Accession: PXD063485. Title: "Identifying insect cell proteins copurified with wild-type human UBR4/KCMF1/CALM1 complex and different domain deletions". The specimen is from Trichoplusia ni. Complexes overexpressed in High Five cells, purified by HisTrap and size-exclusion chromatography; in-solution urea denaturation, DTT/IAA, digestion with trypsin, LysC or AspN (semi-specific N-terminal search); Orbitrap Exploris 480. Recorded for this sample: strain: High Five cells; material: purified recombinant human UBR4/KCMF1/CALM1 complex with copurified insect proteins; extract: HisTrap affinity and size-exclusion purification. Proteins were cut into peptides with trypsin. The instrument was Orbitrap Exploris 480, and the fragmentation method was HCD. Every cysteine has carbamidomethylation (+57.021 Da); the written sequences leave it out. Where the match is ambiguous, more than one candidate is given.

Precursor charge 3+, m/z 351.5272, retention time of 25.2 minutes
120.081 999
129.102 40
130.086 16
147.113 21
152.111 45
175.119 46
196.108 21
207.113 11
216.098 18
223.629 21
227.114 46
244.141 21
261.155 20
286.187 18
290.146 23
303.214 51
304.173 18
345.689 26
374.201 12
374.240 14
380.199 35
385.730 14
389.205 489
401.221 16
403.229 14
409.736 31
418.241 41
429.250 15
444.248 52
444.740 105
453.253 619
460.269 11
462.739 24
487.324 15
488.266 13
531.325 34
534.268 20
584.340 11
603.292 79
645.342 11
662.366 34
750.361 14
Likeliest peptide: FSRMLDRK (almost certain)
Mods: none | Chemical formula: C45H77N15O12S | Monoisotopic mass: 1051.5597 Da | Error: +0.1 ppm | Matched intensity: 69% | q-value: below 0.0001 | Protein: Beta-galactosidase (LOC113504558, A0A7E5WQU6) | Protein positions: 1742-1749 | Residues the ladder does not order: none
Matched peaks: immonium F 120.081, y1-H2O 129.102, y1-NH3 130.086, y1 147.113, y2++ 152.111, b3++ 196.108, a2 207.113, SR internal 244.141, y2-NH3 286.187, y2 303.214, y6++ 409.736, y3 418.241, y7-H2O++ 444.248, y7-NH3++ 444.740, y7++ 453.253, SRML internal 488.266, y4 531.325, y5-NH3 645.342, y5 662.366, b6 750.361